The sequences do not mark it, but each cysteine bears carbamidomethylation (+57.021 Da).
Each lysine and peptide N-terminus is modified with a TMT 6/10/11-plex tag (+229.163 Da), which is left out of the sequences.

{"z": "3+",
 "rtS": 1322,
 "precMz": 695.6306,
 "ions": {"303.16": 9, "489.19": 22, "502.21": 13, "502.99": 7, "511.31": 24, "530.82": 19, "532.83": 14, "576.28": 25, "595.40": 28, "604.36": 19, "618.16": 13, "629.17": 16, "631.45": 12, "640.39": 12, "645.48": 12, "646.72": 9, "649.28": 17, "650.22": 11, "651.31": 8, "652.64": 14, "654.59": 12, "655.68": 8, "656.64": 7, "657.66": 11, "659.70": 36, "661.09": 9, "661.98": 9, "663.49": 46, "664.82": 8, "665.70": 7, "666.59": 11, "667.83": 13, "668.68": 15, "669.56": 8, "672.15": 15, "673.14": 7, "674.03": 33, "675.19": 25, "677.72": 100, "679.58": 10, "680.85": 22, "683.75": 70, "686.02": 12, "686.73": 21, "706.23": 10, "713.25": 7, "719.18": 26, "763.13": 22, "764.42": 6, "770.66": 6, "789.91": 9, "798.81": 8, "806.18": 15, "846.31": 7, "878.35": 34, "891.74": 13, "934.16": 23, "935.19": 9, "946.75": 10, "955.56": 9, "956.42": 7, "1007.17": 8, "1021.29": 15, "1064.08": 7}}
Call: DGTDTSQSGEDGGCWQR (near certain)
Chemical formula: C79[13C]4H126N25[15N]O35S
Error: -0.2 ppm
Explained intensity: 43%
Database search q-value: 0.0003
From protein: Bromodomain-containing protein 7 (BRD7, Q9NPI1)
Taxon: Homo sapiens
Explained peaks:
303.16 → y_2
489.19 → y_3
649.28 → y_4
706.23 → y_5
763.13 → y_6
878.35 → y_7
1007.17 → y_8
1064.08 → y_9
532.83 → y_9 2+
576.28 → y_10 2+
640.39 → y_11 2+
683.75 → y_12 2+
618.16 → b_4
719.18 → b_5
806.18 → b_6
934.16 → b_7
1021.29 → b_8
511.31 → b_8 2+
604.36 → b_10 2+
661.98 → b_11 2+
798.81 → b_14 2+
891.74 → b_15 2+
502.21 → b_8-H2O 2+
530.82 → b_9-H2O 2+
789.91 → b_14-H2O 2+
935.19 → b_7 iso1

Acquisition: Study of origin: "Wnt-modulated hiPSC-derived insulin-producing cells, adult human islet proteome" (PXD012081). Taxon: Homo sapiens. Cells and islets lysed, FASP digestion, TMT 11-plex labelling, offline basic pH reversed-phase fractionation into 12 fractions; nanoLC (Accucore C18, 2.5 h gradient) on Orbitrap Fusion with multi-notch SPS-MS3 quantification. The digest was prepared with trypsin. Spectra were recorded on Orbitrap Fusion using CID fragmentation. The fragment scans are low resolution (about ±0.5 m/z).